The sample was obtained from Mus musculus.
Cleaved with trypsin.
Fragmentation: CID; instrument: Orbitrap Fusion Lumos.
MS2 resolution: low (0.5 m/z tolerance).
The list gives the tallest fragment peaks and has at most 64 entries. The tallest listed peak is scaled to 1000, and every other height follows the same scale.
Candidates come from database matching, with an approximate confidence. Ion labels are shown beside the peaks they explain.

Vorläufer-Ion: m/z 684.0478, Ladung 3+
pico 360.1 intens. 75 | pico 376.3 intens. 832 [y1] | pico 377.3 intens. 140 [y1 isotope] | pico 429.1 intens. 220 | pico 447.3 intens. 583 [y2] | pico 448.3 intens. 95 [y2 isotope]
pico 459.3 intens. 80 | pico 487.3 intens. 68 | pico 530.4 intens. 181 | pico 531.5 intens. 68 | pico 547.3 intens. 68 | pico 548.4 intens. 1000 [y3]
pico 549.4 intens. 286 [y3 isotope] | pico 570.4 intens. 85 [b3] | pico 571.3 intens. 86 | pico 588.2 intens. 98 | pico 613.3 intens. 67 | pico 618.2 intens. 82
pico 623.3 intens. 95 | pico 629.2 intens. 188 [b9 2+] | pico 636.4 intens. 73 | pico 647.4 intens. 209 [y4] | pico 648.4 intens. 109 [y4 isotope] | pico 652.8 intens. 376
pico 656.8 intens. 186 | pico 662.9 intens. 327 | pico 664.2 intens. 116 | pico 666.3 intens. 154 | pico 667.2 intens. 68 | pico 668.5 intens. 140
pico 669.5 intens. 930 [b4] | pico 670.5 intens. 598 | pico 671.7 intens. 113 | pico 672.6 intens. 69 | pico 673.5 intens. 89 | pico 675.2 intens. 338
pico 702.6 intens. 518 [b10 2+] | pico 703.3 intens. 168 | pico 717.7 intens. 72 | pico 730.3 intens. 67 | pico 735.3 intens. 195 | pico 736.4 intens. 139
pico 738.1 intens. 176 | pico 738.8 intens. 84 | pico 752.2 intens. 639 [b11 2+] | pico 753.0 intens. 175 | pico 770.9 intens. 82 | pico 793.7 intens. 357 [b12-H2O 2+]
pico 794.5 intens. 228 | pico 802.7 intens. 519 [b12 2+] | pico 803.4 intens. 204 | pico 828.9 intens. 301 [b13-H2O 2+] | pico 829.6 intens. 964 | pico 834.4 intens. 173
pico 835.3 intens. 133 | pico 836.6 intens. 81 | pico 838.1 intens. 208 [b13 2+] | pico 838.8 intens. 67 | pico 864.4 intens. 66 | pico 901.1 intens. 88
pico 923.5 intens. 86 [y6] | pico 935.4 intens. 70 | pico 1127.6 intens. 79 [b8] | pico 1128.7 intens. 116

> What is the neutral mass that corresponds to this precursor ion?
Evaluating 3 × (m/z − 1.00728) gives 2049.122 Da.

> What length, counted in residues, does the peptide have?
The peptide has 14 residues.

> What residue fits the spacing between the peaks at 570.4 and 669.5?
A difference of 99.1 is observed; it matches valine (V), residue mass 99.1.

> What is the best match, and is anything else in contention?
(+229.16)-INIVPDM(+15.99)VEM(+15.99)VTAK(+229.16), near certain

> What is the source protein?
Nebulin (Neb, A0A571BF58), residues 5513 to 5526.

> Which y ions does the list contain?
y1, y2, y3, y4 and y6.